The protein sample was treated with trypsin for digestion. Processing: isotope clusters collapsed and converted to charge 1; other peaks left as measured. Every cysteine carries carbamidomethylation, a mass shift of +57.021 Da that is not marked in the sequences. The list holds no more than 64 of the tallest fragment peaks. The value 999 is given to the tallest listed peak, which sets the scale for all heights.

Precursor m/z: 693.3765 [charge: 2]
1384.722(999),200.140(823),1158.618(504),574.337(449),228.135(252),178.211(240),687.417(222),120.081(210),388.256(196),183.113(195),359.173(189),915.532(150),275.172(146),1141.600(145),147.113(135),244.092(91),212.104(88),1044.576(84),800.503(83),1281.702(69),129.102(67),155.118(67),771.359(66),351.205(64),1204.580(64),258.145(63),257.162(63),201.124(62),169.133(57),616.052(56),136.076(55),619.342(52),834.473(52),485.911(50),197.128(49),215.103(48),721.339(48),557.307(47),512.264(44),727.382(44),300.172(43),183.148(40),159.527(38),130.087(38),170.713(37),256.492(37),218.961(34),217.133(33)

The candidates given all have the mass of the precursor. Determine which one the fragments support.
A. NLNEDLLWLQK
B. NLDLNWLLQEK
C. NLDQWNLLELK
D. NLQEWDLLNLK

Option A.

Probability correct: 99%
Peaks accounted for:
200.14: a2
1158.62: y9
574.34: y4
228.14: b2
687.42: y5
388.26: y3
915.53: y7
275.17: y2
1141.60: y9-NH3
147.11: y1
244.09: internal NE
1044.58: y8
800.50: y6
129.10: y1-H2O
258.15: y2-NH3
257.16: y2-H2O
557.31: y4-NH3
300.17: internal LW
130.09: y1-NH3